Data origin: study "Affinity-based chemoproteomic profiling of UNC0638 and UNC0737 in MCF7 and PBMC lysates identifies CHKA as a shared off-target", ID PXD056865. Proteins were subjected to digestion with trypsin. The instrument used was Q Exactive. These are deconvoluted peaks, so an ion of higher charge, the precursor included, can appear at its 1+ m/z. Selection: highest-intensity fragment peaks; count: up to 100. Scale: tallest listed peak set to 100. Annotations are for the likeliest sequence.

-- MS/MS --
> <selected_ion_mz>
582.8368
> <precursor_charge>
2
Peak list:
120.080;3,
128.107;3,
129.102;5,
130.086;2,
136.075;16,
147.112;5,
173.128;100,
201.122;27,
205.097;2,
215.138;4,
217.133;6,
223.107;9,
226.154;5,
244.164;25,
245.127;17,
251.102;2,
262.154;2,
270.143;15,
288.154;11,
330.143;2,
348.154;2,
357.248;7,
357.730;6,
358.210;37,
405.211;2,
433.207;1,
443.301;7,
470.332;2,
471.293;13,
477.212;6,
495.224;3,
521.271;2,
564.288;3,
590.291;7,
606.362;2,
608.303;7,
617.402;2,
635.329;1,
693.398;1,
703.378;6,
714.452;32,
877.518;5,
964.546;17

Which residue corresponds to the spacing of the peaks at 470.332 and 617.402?
Observed 147.070, residue mass 147.068, matched to phenylalanine (F).

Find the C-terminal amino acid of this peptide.
The residue is lysine (K).

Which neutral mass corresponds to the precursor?
(m/z − 1.00728) × 2 = 1163.659 Da.

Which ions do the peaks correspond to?
120.08 Imm-F, 129.10 y1-H2O, 130.09 y1-NH3, 136.08 Imm-Y, 147.11 y1, 173.13 a2, 201.12 b2, 217.13 internal-PF-CO, 223.11 internal-SY-CO, 226.15 y2-H2O, 244.16 y2, 245.13 internal-PF, 251.10 internal-SY, 270.14 b3-H2O, 288.15 b3, 330.14 internal-SYP-H2O, 348.15 internal-SYP, 357.25 y3, 357.73 y6(2+), 358.21 internal-PFL, 433.21 b4-H2O, 470.33 y4, 471.29 internal-PFLL, 495.22 internal-SYPF, 521.27 internal-YPFL, 617.40 y5, 714.45 y6, 877.52 y7, 964.55 y8

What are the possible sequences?
SLSYPFLLPK
Est. probability: 0.99

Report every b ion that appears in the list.
b2 and b3.

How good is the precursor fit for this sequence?
Compared with the calculated m/z (582.8368), the error amounts to 0.0 ppm.